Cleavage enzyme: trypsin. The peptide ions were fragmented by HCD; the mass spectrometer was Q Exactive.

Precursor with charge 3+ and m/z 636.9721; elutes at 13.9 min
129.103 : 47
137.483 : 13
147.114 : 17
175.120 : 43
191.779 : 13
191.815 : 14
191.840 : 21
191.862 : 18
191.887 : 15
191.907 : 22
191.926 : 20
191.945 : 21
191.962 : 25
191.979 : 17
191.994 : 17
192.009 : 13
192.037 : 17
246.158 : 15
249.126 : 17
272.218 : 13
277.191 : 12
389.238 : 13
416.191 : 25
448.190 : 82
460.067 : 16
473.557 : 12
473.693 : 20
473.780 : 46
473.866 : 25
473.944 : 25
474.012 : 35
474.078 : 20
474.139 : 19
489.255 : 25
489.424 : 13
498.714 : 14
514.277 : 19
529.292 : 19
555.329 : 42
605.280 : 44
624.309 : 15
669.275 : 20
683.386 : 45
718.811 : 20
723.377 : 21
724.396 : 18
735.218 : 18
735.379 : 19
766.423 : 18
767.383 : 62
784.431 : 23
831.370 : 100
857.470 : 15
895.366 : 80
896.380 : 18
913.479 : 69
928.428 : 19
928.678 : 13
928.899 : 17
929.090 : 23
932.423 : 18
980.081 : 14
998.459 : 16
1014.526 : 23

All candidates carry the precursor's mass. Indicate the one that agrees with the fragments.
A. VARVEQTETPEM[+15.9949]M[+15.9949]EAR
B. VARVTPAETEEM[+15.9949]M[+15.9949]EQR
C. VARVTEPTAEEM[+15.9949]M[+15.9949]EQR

Final answer: A, VARVEQTETPEM[+15.9949]M[+15.9949]EAR. Tally of matched b and y ions: 11 for A, 1 for B and 1 for C.

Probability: 99%
Matched peaks:
m/z 175.120: y1+ +R
m/z 246.158: y2+ +A
m/z 669.275: y5+ +M[+15.9949]M[+15.9949]E
m/z 895.366: y7+ +PE
m/z 448.190: y7++
m/z 498.714: y8++ +T
m/z 555.329: b5+
m/z 683.386: b6+ +Q
m/z 784.431: b7+ +T
m/z 913.479: b8+ +E
m/z 1014.526: b9+ +T
m/z 605.280: y5-CH4SO+
m/z 831.370: y7-CH4SO+
m/z 416.191: y7-CH4SO++
m/z 932.423: y8-CH4SO+
m/z 766.423: b7-H2O+